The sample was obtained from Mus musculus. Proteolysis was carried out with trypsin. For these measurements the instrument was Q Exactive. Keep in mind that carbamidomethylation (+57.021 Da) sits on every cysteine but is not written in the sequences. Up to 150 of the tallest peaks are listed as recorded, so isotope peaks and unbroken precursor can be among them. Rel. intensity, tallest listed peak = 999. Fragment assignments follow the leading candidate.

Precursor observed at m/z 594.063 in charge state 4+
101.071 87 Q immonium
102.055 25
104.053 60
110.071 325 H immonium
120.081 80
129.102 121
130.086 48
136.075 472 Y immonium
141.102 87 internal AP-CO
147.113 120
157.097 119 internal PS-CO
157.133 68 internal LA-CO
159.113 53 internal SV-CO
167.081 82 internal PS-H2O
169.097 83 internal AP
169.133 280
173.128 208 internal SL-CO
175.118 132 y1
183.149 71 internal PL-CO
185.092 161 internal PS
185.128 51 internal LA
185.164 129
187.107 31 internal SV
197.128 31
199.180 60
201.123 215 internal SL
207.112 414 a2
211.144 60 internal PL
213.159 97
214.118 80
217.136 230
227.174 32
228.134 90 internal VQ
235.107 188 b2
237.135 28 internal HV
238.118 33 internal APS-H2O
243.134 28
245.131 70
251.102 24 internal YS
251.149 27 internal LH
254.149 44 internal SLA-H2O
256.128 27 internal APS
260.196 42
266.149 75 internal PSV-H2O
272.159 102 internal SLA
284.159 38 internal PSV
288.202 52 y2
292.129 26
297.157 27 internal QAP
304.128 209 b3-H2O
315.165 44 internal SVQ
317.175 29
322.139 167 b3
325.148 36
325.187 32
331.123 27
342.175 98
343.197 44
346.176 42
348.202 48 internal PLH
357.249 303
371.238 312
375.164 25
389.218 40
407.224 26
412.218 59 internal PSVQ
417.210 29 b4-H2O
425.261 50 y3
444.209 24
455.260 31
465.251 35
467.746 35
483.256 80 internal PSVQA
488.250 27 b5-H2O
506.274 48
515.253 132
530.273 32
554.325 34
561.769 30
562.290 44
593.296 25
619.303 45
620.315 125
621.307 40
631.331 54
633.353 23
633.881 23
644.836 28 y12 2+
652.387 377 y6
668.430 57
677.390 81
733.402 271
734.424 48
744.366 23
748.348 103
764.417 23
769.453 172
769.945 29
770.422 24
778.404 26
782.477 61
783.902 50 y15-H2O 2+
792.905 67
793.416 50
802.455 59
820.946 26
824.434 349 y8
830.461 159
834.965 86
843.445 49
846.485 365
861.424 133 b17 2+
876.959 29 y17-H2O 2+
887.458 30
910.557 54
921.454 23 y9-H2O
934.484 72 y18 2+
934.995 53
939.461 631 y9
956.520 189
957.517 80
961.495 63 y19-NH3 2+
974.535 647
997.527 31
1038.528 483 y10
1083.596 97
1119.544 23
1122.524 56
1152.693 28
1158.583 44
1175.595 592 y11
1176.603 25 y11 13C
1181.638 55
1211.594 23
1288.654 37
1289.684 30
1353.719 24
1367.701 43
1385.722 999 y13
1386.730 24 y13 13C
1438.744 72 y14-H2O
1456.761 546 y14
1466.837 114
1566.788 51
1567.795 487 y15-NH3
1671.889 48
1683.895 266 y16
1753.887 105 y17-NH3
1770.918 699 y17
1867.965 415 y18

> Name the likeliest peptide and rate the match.
AYSLAPSVQAPLHVN(deam)GDGGIHIR
Posterior probability: 99%